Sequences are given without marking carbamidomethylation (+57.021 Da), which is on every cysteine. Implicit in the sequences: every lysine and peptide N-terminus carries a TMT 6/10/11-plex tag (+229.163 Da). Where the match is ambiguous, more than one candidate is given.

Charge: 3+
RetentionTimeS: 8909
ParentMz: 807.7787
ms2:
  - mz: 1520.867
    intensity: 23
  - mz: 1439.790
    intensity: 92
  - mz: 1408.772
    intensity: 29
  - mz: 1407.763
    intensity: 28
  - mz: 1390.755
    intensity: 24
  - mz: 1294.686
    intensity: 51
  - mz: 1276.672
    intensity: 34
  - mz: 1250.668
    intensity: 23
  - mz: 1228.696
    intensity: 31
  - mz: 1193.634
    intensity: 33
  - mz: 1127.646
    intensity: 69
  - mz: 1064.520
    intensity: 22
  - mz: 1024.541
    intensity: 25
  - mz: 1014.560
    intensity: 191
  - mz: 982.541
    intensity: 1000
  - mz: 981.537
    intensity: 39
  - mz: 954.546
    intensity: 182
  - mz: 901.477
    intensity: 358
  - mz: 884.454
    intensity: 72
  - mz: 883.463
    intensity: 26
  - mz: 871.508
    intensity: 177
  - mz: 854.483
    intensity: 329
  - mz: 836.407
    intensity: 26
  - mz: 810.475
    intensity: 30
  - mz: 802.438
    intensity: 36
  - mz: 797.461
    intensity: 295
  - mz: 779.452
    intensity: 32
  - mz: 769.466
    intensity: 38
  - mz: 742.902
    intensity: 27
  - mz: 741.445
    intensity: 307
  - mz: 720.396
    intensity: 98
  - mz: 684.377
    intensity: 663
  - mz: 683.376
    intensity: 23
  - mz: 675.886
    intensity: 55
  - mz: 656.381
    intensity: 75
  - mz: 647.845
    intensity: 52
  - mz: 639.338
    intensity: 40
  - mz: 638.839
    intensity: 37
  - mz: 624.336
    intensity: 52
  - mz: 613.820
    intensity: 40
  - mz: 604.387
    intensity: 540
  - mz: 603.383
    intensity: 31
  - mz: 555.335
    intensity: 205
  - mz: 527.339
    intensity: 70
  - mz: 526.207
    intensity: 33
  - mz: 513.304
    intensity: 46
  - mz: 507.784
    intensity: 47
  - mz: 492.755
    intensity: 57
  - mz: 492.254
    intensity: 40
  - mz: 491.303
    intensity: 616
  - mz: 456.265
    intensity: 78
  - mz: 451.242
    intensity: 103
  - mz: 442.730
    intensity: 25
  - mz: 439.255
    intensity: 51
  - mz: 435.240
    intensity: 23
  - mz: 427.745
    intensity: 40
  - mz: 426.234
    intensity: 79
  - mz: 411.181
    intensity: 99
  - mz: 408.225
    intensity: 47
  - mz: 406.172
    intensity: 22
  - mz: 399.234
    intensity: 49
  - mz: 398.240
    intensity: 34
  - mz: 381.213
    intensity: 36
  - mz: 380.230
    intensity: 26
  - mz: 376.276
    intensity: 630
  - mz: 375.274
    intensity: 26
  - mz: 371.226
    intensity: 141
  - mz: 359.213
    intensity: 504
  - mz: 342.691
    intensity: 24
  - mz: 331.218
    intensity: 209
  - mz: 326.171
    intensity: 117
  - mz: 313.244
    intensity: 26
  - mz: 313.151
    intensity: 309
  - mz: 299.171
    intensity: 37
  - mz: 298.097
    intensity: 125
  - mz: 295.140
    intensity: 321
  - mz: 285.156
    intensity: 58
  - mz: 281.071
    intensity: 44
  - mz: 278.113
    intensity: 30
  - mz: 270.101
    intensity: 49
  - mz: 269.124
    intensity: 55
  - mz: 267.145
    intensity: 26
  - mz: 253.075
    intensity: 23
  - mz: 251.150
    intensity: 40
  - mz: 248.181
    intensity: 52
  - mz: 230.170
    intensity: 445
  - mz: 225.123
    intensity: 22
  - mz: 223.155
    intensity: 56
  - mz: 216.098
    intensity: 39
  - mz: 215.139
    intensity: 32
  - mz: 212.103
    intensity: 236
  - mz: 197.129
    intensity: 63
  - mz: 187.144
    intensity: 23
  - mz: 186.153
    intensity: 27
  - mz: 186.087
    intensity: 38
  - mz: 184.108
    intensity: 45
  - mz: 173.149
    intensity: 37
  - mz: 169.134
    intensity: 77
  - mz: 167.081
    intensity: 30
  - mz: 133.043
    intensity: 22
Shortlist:
* EPVELGQPNTLICHIDK [99%]
Molecular formula: C101[13C]8H179N25[15N]2O32S | Calculated mass: 2420.3139 Da | Error: +0.1 ppm | Bonds covered: 15 of 16 | Protein: HLA class II histocompatibility antigen, DP alpha 1 chain (HLA-DPA1, P20036) | Position in protein: 126-142 | Species: Homo sapiens | Residues whose order the peaks leave open: P8-N9
Peaks accounted for: 133.043 is immonium C(cam), 169.134 is internal-PV-28, 184.108 is internal-PN-28, 186.087 is internal-GQ, 187.144 is internal-TL-28, 197.129 is internal-PV, 212.103 is internal-PN, 215.139 is internal-TL, 216.098 is internal-NT, 223.155 is internal-HI-28, 230.170 is whole tag, 251.150 is internal-HI, 270.101 is internal-CH-28, 295.140 is internal-PNT-18, 298.097 is internal-CH, 299.171 is internal-LGQ, 313.151 is internal-PNT, 326.171 is internal-PVE, 331.218 is a1, 359.213 is b1, 371.226 is y4^2+, 376.276 is y1, 411.181 is internal-ICH, 426.234 is internal-PNTL, 439.255 is internal-PVEL, 442.730 is y5-17^2+, 451.242 is y5^2+, 456.265 is b2, 491.303 is y2, 507.784 is y6^2+, 526.207 is internal-CHID, 527.339 is a3, 555.335 is b3, 604.387 is y3, 624.336 is internal-PVELGQ, 656.381 is a4, 684.377 is b4, 720.396 is y10^2+, 741.445 is y4, 769.466 is a5, 779.452 is b5-18, 797.461 is b5, 854.483 is b6, 883.463 is y5-18, 884.454 is y5-17, 901.477 is y5, 954.546 is a7, 982.541 is b7, 1014.560 is y6, 1127.646 is y7, 1193.634 is b9, 1228.696 is y8, 1276.672 is b10-18, 1294.686 is b10, 1407.763 is b11, 1408.772 is b11 iso1, 1439.790 is y10

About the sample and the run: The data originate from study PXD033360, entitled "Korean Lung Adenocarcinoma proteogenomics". The origin of the sample is Homo sapiens. Recorded for this sample: material: lung tissue; clinical group: never-smoker lung adenocarcinoma without EGFR or ALK alteration; extract: tryptic peptides, high-pH reversed-phase fraction, global proteome; fraction: 9. Protein cleavage by trypsin. Fragment spectra were generated by HCD and measured on Q Exactive.